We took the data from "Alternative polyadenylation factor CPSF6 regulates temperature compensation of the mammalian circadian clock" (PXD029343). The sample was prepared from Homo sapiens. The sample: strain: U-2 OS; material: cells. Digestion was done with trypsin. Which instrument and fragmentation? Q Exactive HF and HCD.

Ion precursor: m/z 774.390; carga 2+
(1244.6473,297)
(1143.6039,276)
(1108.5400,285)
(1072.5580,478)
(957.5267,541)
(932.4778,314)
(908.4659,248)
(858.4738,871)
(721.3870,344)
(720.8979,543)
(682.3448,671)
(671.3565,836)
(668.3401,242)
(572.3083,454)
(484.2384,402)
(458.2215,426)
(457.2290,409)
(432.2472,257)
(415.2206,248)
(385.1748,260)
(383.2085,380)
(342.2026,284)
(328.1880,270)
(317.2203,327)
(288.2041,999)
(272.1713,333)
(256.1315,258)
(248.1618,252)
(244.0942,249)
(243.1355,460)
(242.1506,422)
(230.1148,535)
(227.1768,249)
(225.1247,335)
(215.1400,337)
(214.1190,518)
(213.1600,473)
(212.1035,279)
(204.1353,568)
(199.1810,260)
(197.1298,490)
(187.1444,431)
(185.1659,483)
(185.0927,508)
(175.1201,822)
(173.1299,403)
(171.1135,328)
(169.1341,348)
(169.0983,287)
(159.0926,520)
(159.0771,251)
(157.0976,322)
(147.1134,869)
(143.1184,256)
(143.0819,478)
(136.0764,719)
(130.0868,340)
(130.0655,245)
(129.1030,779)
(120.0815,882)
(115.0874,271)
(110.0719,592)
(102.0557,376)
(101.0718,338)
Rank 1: PSPSAAEADFDIVTK, medium
Annotated peaks:
ion	m/z
imm F	120.08
y1	147.11
y1-H2O	129.10
y13^2	682.34
b2	185.09
imm E	102.06
y1-NH3	130.09
a2	157.10
y2	248.16
y8	908.47